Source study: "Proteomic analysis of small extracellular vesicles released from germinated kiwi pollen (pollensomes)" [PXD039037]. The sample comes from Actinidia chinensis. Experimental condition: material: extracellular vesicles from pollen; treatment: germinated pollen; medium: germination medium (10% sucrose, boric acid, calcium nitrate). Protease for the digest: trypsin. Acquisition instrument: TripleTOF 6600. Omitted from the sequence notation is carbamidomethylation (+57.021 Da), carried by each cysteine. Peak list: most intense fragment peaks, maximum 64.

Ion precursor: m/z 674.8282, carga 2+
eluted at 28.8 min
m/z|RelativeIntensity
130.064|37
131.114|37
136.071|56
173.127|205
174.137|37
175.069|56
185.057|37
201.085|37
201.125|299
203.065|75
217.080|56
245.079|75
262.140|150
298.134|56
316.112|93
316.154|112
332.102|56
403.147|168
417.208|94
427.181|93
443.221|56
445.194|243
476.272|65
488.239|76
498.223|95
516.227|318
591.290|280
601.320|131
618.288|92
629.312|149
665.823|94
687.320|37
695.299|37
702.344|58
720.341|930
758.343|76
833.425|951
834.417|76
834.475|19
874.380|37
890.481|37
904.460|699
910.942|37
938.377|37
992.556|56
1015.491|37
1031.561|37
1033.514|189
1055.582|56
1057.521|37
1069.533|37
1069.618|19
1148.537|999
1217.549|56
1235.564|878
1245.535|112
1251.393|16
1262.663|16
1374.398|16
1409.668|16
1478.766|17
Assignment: LSDEAIEDTLDK
Reliability: 70%
Not ruled out: LSDEAIEDTIDK (25%)
The sequence fits with Ile and with Leu.
Neutral mass: 1347.642 Da
Assignments (first sequence):
y2+	262.140
y4+	476.272
y5+	591.290
y6+	720.341
y7+	833.425
y7++	417.208
y8+	904.460
y9+	1033.514
y10+	1148.537
y11+	1235.564
y11++	618.288
b2+	201.125
b3+	316.154
b4+	445.194
b5+	516.227
b6+	629.312
b7+	758.343
y6-H2O+	702.344
y9-H2O+	1015.491
y11-H2O+	1217.549
b3-H2O+	298.134
b4-H2O+	427.181
b5-H2O+	498.223
a2+	173.127
a6+	601.320
prec-H2O++	665.823
internal SD-H2O	185.057
internal EA	201.085
internal SD	203.065
internal DT	217.080
internal DE	245.079
internal DEA	316.112
internal SDEA	403.147